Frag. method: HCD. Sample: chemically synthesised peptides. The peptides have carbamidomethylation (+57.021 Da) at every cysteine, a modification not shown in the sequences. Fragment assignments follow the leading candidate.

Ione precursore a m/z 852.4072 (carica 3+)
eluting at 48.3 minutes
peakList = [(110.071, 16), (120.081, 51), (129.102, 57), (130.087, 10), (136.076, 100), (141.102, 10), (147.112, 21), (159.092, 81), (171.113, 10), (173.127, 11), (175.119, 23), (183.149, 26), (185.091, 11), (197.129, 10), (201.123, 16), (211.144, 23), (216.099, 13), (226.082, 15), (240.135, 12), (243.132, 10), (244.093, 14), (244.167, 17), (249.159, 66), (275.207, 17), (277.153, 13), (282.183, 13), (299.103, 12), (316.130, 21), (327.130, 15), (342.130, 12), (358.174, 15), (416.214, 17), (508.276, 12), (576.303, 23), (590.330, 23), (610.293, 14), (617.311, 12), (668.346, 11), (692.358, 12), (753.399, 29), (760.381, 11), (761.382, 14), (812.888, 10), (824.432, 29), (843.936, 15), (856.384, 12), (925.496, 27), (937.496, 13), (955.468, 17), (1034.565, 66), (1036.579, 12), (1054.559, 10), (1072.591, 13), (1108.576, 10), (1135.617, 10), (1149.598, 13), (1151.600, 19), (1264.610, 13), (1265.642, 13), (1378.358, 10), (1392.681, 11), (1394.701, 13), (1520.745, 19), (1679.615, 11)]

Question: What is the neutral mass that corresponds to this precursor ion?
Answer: By the relation M = (m/z − 1.00728) × 3, M is 2554.200 Da.

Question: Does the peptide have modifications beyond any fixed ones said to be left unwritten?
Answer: No, there is none to report.

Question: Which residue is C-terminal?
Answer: It is lysine (K).

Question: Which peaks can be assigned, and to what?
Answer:
129.102  y1-H2O
130.087  y1-NH3
136.076  Y immonium
147.112  y1
159.092  W immonium
173.127  int TV-CO
183.149  int PL-CO
201.123  int TV
211.144  int PL
216.099  int EN-CO
226.082  int EN-H2O
244.093  int EN
249.159  a2
275.207  y2
277.153  b2
282.183  int PLA
316.130  int WE
590.330  y4
753.399  y5
824.432  y6
937.496  y7
1034.565  y8
1149.598  y9
1264.610  y10
1392.681  y11
1520.745  y13

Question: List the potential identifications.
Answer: YLWENETVGAQDDPLAYWEKK, 99%